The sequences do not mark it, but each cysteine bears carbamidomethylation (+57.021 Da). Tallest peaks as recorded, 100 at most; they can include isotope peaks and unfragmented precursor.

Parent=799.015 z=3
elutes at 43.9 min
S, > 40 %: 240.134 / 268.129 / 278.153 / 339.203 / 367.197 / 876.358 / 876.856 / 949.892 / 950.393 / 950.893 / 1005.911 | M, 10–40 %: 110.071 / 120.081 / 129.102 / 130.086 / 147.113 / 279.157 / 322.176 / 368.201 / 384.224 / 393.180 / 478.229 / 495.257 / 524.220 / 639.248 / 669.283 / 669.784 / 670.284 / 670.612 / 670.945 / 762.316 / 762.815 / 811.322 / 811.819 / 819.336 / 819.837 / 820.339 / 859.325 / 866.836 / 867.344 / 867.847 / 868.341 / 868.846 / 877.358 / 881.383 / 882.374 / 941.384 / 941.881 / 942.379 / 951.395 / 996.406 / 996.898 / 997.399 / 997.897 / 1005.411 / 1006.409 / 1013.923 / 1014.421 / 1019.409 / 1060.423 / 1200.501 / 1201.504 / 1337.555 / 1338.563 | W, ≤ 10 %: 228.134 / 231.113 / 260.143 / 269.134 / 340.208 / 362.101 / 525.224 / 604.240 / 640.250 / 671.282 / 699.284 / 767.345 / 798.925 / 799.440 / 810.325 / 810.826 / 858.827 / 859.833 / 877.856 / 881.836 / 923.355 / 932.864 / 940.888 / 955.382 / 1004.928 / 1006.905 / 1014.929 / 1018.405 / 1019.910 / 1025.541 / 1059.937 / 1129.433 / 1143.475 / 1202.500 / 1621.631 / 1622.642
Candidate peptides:
#1 (+42.01)-INVQFNNGEHGFDNKDMDMK (confidence 0.90)
Mods: acetylation on the N-terminus
Elemental formula: C101H151N29O35S2
Calculated monoisotopic mass: 2394.0369 Da
Intensity explained: 61%
Cleavages seen: 16 of 19
Source protein: Ectonucleotide pyrophosphatase/phosphodiesterase family member 7 (ENPP7, Q6UWV6)
Species: Homo sapiens
Observed mass: 2394.023 Da
Stretches of unproven order: I1-V3, G8-E9
Assignments: 147.113 y1 | 278.153 y2 | 393.180 y3 | 524.220 y4 | 639.248 y5 | 767.345 y6 | 881.383 y7 | 996.406 y8 | 1143.475 y9 | 1200.501 y10 | 1337.555 y11 | 669.283 y11^2+ | 762.316 y13^2+ | 819.336 y14^2+ | 876.358 y15^2+ | 949.892 y16^2+ | 1013.923 y17^2+ | 129.102 y1-H2O | 130.086 y1-NH3 | 260.143 y2-H2O | 810.325 y14-H2O^2+ | 940.888 y16-H2O^2+ | 941.384 y16-NH3^2+ | 1005.411 y17-NH3^2+ | 228.134 internal-VQ | 362.101 internal-DMD | 110.071 imm H | 120.081 imm F | 279.157 y2 13C | 525.224 y4 13C | 640.250 y5 13C | 669.784 y11^2+ 13C | 670.284 y11^2+ 13C2 | 762.815 y13^2+ 13C | 810.826 y14-H2O^2+ 13C | 819.837 y14^2+ 13C | 820.339 y14^2+ 13C2 | 876.856 y15^2+ 13C | 877.358 y15^2+ 13C2 | 877.856 y15^2+ 13C3 | 941.881 y16-NH3^2+ 13C | 942.379 y16-NH3^2+ 13C2 | 950.393 y16^2+ 13C | 950.893 y16^2+ 13C2 | 951.395 y16^2+ 13C3 | 1005.911 y17-NH3^2+ 13C | 1006.409 y17-NH3^2+ 13C2 | 1006.905 y17-NH3^2+ 13C3 | 1014.421 y17^2+ 13C | 1014.929 y17^2+ 13C2 | 1201.504 y10 13C | 1202.500 y10 13C2 | 1338.563 y11 13C

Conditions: The sample was obtained from Homo sapiens. The digesting enzyme was trypsin. Precursor fragmentation: HCD.